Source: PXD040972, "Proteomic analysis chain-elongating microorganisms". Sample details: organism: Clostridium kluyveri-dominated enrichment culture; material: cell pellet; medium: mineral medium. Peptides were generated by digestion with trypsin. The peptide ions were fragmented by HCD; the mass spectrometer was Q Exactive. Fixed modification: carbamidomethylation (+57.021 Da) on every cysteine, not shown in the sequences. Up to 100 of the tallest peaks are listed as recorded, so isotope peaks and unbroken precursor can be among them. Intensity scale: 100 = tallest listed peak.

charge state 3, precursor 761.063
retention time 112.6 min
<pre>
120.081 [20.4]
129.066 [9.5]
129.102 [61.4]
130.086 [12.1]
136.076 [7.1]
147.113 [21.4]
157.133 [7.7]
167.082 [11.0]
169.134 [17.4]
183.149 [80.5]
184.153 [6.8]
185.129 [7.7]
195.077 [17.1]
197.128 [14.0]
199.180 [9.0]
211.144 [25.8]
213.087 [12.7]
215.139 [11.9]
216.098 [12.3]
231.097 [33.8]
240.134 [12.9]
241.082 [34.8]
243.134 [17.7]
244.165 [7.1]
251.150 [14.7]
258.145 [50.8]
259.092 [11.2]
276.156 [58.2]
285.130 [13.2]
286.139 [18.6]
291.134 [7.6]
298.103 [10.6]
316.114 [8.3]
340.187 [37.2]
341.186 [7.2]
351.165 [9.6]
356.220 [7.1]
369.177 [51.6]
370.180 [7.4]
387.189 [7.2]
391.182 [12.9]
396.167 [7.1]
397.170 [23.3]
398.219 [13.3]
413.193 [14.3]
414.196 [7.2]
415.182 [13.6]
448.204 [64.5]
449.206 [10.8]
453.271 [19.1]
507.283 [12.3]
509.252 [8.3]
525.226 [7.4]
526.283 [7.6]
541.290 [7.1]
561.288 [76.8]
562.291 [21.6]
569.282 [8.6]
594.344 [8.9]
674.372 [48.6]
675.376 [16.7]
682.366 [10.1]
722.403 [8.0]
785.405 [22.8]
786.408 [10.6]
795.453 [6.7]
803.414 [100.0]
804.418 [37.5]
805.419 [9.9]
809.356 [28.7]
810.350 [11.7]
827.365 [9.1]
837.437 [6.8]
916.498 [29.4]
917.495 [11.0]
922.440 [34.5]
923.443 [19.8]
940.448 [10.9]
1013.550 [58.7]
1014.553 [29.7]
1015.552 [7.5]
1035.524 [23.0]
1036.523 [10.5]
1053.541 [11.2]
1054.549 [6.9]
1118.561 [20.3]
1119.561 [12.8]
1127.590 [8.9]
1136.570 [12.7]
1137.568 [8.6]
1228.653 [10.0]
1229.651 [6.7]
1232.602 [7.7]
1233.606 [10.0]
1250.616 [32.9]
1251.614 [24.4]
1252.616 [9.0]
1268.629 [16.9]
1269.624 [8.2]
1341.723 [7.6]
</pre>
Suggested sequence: EEGVQFHLLTNPIEILGDEK - firm
Mods: none | Chemical formula: C102H161N25O34 | Calculated mass: 2280.1638 Da | Matched intensity: 81% | Backbone bonds with an ion: 16 of 19 | Measured neutral mass: 2280.167 Da | Order not fixed by the main ion series: Q5-H7
Explained peaks: y1 at 147.113, y2 at 276.156, y3 at 391.182, y4 at 448.204, y5 at 561.288, y6 at 674.372, y7 at 803.414, y8 at 916.498, y9 at 1013.550, y9²⁺ at 507.283, y10 at 1127.590, y12 at 1341.723, b2 at 259.092, b3 at 316.114, b4 at 415.182, b7 at 827.365, b8 at 940.448, b9 at 1053.541, b11 at 1268.629, y1-H2O at 129.102, y1-NH3 at 130.086, y2-H2O at 258.145, y7-H2O at 785.405, b2-H2O at 241.082, b3-H2O at 298.103, b4-H2O at 397.170, b5-H2O at 525.226, b7-H2O at 809.356, b8-H2O at 922.440, b9-H2O at 1035.524, b10-H2O at 1136.570, b10-NH3²⁺ at 569.282, b11-H2O at 1250.616, a2 at 231.097, a4 at 387.189, int(PI-CO) at 183.149, int(LT-H2O) at 197.128, int(PI) at 211.144, int(LT) at 215.139, int(TN) at 216.098, int(IE) at 243.134, int(HL) at 251.150, int(EGV) at 286.139, int(PIE) at 340.187, int(IEI) at 356.220, int(FHL) at 398.219, int(QFH) at 413.193, int(EGVQ) at 414.196, int(PIEI) at 453.271, F immonium at 120.081, int(PI-CO) iso1 at 184.153, y4 iso1 at 449.206, y5 iso1 at 562.291, y6 iso1 at 675.376, y7-H2O iso1 at 786.408, y7 iso1 at 804.418, y7 iso2 at 805.419, y8 iso1 at 917.495, b8-H2O iso1 at 923.443, y9 iso1 at 1014.553, y9 iso2 at 1015.552, b9-H2O iso1 at 1036.523, b9 iso1 at 1054.549, b10-H2O iso1 at 1137.568, b11-H2O iso1 at 1251.614, b11-H2O iso2 at 1252.616, b11 iso1 at 1269.624